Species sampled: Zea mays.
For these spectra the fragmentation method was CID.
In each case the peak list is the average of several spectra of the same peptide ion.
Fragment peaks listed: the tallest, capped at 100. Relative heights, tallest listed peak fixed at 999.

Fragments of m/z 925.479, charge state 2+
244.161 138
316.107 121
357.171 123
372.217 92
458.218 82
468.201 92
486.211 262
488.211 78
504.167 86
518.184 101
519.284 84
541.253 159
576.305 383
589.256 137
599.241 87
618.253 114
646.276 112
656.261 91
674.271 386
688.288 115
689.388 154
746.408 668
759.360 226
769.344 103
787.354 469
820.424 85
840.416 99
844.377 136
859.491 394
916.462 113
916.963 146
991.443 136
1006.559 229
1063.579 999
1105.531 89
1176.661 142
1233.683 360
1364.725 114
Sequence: AVGEEMGIGFLGLGFQPK - 0.99
Mods: none; Chemical formula: C85H132N20O24S; Monoisotopic mass: 1848.9444 Da; Matched intensity: 87%; Backbone bonds with an ion: 14 of 17
Labelled peaks: 1063.579: y10 | 746.408: y7 | 787.354: b8 | 859.491: y8 | 674.271: b7 | 576.305: y5 | 1233.683: y12 | 486.211: b5 | 1006.559: y9 | 759.360: a8 | 689.388: y6 | 916.963: precursor-NH3++ | 1176.661: y11 | 244.161: y2 | 991.443: b10 | 844.377: b9 | 357.171: b4 | 316.107: internal GEE | 1364.725: y13 | 916.462: precursor-H2O++ | 646.276: a7 | 769.344: b8-H2O | 840.416: y16++ | 372.217: y3 | 468.201: b5-H2O | 656.261: b7-H2O | 599.241: b6-H2O | 519.284: y4 | 458.218: a5